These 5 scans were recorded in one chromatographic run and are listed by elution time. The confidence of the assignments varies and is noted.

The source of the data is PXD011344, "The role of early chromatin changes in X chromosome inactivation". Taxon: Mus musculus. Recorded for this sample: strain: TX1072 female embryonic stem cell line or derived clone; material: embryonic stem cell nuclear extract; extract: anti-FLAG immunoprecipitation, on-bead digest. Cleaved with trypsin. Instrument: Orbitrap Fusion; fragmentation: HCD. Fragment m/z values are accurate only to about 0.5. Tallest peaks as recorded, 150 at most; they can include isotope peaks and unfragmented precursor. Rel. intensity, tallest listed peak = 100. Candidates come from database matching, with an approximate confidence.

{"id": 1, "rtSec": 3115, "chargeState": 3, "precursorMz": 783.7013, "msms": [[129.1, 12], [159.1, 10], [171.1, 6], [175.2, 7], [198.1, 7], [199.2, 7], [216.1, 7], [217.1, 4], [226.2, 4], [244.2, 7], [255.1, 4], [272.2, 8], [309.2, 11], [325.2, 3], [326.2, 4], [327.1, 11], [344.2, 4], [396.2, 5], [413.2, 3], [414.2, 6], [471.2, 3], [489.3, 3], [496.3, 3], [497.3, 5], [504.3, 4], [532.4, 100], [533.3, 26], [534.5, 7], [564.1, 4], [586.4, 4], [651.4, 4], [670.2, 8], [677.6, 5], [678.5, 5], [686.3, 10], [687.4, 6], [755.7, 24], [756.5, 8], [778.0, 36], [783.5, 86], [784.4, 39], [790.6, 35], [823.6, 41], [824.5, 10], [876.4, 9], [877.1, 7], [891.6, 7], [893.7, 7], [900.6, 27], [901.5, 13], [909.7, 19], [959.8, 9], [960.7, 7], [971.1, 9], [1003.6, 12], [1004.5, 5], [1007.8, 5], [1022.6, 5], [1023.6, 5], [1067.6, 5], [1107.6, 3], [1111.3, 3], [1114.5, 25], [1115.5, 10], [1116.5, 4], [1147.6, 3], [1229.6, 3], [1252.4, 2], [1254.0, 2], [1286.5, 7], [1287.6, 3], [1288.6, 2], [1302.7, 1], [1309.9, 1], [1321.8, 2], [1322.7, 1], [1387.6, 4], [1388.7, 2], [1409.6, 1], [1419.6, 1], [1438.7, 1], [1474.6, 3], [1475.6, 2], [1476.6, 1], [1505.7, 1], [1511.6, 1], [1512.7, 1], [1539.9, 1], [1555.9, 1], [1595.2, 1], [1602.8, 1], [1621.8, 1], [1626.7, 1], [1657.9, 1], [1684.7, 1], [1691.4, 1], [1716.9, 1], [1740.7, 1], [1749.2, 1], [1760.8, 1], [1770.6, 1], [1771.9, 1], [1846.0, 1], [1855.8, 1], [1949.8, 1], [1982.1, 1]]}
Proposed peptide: none found

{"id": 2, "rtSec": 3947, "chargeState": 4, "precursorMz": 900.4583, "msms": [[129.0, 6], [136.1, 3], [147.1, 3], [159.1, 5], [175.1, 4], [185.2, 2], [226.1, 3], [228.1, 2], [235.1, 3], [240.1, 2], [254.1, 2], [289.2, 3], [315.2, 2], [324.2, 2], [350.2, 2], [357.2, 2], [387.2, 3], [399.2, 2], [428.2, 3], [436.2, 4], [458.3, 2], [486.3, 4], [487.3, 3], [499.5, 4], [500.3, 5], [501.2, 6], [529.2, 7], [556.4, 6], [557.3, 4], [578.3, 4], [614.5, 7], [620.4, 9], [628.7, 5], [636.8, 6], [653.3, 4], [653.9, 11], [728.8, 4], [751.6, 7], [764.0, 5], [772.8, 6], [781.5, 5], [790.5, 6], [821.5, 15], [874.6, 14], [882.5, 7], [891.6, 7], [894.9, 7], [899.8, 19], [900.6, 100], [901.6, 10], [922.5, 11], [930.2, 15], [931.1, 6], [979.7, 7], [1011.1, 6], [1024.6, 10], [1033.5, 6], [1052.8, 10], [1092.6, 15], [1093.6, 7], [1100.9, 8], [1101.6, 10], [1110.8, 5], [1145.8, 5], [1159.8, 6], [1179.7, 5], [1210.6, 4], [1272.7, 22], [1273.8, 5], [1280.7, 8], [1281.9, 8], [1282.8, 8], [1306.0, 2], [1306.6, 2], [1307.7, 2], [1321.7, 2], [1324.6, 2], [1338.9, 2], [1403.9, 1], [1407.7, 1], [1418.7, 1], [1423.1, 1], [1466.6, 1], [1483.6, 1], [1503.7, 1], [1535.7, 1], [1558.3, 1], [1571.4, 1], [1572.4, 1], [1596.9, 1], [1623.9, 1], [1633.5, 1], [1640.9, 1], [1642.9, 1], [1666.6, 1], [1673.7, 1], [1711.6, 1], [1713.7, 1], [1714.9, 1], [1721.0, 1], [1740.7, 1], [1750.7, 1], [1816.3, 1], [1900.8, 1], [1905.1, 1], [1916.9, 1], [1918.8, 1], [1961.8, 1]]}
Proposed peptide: RTEVKPSTVISGNSSSNN(deam)VSSSVTSGLTGWAAFAAK (low, 40%) or RTEVKPSTVISGNSSSN(deam)NVSSSVTSGLTGWAAFAAK (very low, 30%) or RTEVKPSTVISGN(deam)SSSNNVSSSVTSGLTGWAAFAAK (very low, 10%) or RTEVKPSTVISGNSSSNNVSSSVTSGLTGWAAFAAK picked at isotope +1 (very low, 10%)
Protein match: Integrator complex subunit 12 (Ints12, Q9D168)
Ions assigned for the leading candidate:
147.1	y1
159.1	imm. W
240.1	b2-H2O
289.2	y3
387.2	b3
436.2	y4
458.3	a4
486.3	b4
556.4	b10²⁺
578.3	y6
614.5	b5
628.7	b12²⁺
653.9	b19³⁺
728.8	b14²⁺
772.8	b15²⁺
781.5	b7-NH3
821.5	y8
922.5	y9
930.2	b18²⁺
979.7	b19²⁺
1092.6	y11
1101.6	b22-H2O²⁺
1110.8	b22²⁺
1179.7	y12
1210.6	b24²⁺
1280.7	y13
1418.7	b29²⁺
1640.9	y17

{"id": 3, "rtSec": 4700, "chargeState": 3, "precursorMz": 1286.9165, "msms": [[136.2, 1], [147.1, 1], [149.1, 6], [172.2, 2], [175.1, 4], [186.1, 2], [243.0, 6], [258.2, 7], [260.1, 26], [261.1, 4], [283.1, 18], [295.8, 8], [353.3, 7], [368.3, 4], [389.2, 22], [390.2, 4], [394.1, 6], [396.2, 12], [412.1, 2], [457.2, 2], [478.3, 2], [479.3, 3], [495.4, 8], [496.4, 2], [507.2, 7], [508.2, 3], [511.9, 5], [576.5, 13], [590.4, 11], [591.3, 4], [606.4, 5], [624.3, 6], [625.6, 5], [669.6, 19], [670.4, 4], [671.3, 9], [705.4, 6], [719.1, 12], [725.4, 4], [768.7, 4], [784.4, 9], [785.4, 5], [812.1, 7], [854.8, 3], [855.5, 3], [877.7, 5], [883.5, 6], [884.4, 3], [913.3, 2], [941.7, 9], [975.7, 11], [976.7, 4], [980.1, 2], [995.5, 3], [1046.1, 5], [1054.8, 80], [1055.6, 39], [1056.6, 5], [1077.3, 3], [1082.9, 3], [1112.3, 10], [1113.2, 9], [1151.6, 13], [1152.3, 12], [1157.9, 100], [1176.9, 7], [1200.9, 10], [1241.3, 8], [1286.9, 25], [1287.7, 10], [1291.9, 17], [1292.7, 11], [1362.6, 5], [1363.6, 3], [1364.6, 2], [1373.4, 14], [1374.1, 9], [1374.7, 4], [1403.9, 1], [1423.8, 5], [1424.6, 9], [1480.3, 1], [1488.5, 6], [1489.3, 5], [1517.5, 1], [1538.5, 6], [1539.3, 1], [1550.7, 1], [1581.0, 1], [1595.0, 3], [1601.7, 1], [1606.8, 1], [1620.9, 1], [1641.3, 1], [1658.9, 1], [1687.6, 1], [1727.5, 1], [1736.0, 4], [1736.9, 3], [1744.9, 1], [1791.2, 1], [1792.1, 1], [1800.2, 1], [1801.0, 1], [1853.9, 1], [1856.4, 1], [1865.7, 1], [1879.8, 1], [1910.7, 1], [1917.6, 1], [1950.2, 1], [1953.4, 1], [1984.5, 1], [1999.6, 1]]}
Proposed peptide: MQEPGQIVETYTEEDPEGAMSVVSVETTDDGTTRR picked at isotope +1 (medium, 70%)
Ions assigned:
175.1	y1
243.0	b2-NH3
260.1	b2
295.8	y5²⁺
353.3	y6²⁺
389.2	b3
390.2	b3 13C
511.9	y9²⁺
576.5	y10²⁺
590.4	y5
591.3	y5 13C
669.6	y12²⁺
671.3	b6
705.4	y6
719.1	y13²⁺
784.4	b7
785.4	b7 13C
812.1	y15²⁺
877.7	y16²⁺
883.5	b8
884.4	b8 13C
941.7	y18²⁺
980.1	b17-H2O²⁺
995.5	b9-NH3
1054.8	y20²⁺
1112.3	y21²⁺
1151.6	y10
1176.9	y22²⁺
1241.3	y23²⁺
1291.9	y24²⁺
1373.4	y25²⁺
1423.8	y26²⁺
1488.5	y27²⁺

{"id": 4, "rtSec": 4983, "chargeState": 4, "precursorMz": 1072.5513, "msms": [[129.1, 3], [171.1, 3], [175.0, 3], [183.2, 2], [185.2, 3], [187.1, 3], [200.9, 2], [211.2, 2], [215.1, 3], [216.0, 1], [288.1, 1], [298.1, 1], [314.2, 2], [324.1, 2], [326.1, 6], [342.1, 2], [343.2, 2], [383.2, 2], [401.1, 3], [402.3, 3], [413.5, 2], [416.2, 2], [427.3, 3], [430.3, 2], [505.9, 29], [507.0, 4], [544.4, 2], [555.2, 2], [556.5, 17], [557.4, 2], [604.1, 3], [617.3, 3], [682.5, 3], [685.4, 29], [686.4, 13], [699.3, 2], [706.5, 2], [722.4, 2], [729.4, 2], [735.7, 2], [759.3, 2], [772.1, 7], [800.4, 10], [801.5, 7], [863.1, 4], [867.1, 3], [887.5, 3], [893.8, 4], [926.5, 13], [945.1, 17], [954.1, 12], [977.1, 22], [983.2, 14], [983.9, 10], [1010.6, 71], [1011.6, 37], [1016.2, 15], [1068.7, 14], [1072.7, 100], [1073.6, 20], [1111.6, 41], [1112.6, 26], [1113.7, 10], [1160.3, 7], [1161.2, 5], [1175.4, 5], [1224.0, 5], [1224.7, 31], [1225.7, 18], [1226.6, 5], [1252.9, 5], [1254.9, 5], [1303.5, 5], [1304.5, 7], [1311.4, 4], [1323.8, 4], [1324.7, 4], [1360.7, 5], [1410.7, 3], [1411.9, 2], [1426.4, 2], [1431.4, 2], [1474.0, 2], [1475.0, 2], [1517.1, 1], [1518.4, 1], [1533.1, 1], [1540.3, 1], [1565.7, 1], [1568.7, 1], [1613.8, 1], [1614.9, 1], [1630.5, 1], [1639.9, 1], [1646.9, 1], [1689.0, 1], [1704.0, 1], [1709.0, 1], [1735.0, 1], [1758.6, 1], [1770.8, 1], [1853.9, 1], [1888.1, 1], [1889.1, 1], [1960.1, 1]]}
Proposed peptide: SPS(ph)PSVRTQETILQQRPSVFQGTNGTSVITPLDPTAQLR (low, 50%) or SPSPS(ph)VRTQETILQQRPSVFQGTNGTSVITPLDPTAQLR (very low, 15%) or S(ph)PSPSVRTQETILQQRPSVFQGTNGTSVITPLDPTAQLR (very low, 10%) or SPSPSVRTQET(ph)ILQQRPSVFQGTNGTSVITPLDPTAQLR (very low, 10%)
The fragments leave the site open.
Protein match: Nuclear receptor corepressor 1 (Ncor1, Q60974)
Ions assigned for the leading candidate:
175.0	y1
185.2	b2
324.1	a3
343.2	y6²⁺
416.2	y3
505.9	y9²⁺
556.5	y10²⁺
617.3	b6-H2O
682.5	b12²⁺
685.4	y6
686.4	y6 13C
800.4	y7
867.1	b15²⁺
926.5	b25³⁺
945.1	b16²⁺
954.1	b26-H2O³⁺ or b26-NH3³⁺
983.2	b27-H2O³⁺ or b27-NH3³⁺
1010.6	y9
1011.6	y9 13C
1016.2	b28-H2O³⁺ or b28-NH3³⁺
1111.6	y10
1112.6	y10 13C
1160.3	b20²⁺
1175.4	b21-H3PO4²⁺
1224.7	y11
1225.7	y11 13C
1252.9	b22²⁺
1311.4	b24-H3PO4²⁺
1323.8	y12
1324.7	y12 13C
1410.7	y13

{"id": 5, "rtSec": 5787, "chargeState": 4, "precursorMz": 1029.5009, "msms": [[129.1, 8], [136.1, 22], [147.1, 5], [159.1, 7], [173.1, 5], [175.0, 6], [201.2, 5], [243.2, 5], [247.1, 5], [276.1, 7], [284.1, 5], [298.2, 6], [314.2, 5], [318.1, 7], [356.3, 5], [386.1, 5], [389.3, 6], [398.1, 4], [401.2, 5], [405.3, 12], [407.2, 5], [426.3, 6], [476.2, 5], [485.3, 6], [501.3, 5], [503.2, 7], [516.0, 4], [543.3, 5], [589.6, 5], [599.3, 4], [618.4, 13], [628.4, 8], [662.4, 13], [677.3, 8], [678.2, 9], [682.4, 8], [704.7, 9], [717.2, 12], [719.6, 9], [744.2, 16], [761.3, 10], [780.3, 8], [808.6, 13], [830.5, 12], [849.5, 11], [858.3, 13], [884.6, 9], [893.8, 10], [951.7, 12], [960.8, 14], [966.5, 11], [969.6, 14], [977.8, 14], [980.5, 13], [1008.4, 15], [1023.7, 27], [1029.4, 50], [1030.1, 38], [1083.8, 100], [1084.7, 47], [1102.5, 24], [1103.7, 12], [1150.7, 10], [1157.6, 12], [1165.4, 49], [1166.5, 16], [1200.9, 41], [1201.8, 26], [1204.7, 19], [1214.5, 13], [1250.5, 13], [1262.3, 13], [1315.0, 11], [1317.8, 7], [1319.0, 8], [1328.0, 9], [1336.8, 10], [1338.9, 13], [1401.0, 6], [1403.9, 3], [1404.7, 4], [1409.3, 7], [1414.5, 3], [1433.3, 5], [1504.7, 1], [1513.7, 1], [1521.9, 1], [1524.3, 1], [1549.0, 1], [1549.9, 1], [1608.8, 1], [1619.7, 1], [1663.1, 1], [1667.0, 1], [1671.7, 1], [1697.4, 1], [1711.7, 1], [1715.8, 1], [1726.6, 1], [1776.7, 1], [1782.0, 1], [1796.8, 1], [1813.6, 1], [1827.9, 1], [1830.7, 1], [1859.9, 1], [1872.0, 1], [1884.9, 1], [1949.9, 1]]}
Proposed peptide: unknown